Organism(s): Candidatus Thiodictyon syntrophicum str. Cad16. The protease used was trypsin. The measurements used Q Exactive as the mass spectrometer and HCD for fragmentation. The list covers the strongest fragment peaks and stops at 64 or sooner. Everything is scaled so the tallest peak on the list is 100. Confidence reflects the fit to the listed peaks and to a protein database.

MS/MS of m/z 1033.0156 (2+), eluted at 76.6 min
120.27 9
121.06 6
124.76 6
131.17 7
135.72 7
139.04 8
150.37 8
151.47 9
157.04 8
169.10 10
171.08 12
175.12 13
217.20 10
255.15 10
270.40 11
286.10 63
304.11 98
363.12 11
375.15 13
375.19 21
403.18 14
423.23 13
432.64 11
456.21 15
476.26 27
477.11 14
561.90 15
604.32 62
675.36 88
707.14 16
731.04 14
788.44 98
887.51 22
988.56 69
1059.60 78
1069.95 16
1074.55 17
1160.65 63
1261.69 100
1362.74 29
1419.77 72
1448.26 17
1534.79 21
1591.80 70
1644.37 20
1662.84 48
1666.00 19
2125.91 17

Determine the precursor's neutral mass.
2064.017 Da, calculated as (m/z − 1.00728) × 2.

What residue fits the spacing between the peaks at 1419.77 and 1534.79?
The interval measures 115.02 and matches aspartate (D), residue mass 115.03.

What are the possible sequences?
TSDVAGDGTTTATVLAQAMVR (high, 99%)

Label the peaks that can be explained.
1261.69,y12
788.44,y7
304.11,b3
675.36,y6
1059.60,y10
1419.77,y14
1591.80,y16
988.56,y9
286.10,b3-H2O
1160.65,y11
604.32,y5
1662.84,y17
1362.74,y13
476.26,y4
887.51,y8
375.19,a4
1534.79,y15
456.21,b5-H2O
403.18,b4
175.12,y1
375.15,int DGTT
171.08,b2-H2O